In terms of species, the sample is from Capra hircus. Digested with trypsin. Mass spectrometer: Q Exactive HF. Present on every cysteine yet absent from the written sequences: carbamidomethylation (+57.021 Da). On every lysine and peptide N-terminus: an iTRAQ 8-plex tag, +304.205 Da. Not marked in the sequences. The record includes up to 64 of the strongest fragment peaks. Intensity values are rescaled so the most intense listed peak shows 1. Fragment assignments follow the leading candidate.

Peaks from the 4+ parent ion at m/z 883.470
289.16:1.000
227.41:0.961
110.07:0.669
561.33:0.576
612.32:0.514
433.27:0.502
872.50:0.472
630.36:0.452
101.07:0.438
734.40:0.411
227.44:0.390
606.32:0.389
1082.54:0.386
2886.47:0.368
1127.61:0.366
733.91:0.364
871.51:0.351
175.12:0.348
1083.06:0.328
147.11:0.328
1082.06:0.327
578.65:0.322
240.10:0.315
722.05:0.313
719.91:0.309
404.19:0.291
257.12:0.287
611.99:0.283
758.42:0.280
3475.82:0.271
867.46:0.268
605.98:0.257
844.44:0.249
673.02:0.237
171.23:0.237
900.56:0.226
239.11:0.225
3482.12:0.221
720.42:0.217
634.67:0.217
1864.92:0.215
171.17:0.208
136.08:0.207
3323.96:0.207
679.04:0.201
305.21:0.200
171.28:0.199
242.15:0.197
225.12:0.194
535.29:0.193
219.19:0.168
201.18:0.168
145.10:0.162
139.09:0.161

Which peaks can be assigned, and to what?
y1 +R = 175.12 | y2 +N = 289.16 | y3 +D = 404.19 | y5 +LL = 630.36 | y6 +Q = 758.42 | y7 +L = 871.51 | y9 +QQ = 1127.61 | y18^3 = 722.05 | b1 +Q = 433.27 | b2 +Q = 561.33 | b5 +PAD = 844.44 | b12^2 = 733.91 | b13^3 +H = 535.29 | b15^3 +ET = 611.99 | b18^2 +LSE = 1082.06 | imm Q = 101.07 | imm H = 110.07

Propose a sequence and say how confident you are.
QQPADAAARPGVHETLSEIQQQLQLLDNR, 0.99

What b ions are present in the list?
b1, b2, b5, b12, b13, b15 and b18.

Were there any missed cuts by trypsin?
No, none.

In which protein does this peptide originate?
EMILIN-1 (A0A8C2RKQ7), residues 226 to 254 (shared; other genes: 1).